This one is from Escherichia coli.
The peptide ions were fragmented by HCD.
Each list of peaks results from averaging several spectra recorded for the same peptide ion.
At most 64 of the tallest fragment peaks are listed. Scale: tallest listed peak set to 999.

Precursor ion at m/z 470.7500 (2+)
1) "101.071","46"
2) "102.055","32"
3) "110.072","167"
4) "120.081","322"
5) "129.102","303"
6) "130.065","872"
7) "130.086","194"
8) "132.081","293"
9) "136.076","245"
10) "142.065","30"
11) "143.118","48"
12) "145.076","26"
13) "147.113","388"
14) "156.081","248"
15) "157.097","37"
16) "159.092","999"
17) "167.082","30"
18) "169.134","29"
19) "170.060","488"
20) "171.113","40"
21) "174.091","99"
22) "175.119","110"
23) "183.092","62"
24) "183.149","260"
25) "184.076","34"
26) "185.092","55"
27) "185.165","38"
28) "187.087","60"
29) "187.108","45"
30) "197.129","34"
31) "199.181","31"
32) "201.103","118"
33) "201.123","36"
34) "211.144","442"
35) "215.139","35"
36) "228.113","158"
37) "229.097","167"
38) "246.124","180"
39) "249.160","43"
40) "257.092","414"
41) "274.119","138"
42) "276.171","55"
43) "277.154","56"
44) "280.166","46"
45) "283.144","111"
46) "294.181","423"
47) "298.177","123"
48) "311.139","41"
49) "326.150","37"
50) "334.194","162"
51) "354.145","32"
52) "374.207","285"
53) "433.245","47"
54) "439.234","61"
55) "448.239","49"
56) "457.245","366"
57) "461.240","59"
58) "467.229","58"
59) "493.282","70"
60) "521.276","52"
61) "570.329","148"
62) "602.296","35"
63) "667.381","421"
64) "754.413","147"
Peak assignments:
147.113  y1
294.181  y2
457.245  y3
570.329  y4
667.381  y5
334.194  y5(2+)
754.413  y6
274.119  b2
129.102  y1-H2O
130.086  y1-NH3
276.171  y2-H2O
277.154  y2-NH3
439.234  y3-H2O
246.124  a2
157.097  internal SP-CO
167.082  internal SP-H2O
183.149  internal PL-CO
185.092  internal SP
211.144  internal PL
280.166  internal SPL-H2O
283.144  internal YF-CO
298.177  internal SPL
311.139  internal YF
374.207  internal PLY
461.240  internal SPLY
521.276  internal PLYF
120.081  imm F
136.076  imm Y
159.092  imm W
Proposed peptide: WSPLYFK - secure, 99%
Mods: none
Chemical formula: C49H65N9O10
Monoisotopic mass: 939.4854 Da
Bonds covered: 6 of 6
Protein match: MltA-interacting protein (mipA, P0A908)
Location: 84-90